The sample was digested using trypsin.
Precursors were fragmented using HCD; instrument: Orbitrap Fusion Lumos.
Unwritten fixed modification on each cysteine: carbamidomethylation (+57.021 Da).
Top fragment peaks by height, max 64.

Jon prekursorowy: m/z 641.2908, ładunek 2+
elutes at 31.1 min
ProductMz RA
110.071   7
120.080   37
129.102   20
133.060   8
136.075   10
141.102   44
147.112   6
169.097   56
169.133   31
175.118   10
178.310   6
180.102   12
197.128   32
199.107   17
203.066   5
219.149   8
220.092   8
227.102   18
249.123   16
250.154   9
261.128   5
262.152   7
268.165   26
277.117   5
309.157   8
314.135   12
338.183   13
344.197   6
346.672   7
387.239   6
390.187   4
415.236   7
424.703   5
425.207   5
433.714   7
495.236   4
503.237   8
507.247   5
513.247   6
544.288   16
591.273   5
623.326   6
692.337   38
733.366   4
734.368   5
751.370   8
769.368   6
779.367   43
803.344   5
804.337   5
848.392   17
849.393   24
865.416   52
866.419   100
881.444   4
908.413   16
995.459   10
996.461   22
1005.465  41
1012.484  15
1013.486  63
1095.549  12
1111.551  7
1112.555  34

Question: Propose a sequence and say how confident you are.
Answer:
1. FEPESPGFESR 99%

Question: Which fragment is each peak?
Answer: 120.080 [immonium F] | 175.118 [y(1)] | 249.123 [a(2)] | 262.152 [y(2)] | 277.117 [b(2)] | 314.135 [internal PES] | 346.672 [y(6) 2+] | 390.187 [y(7) 2+] | 503.237 [y(9) 2+] | 692.337 [y(6)] | 779.367 [y(7)] | 908.413 [y(8)] | 1005.465 [y(9)]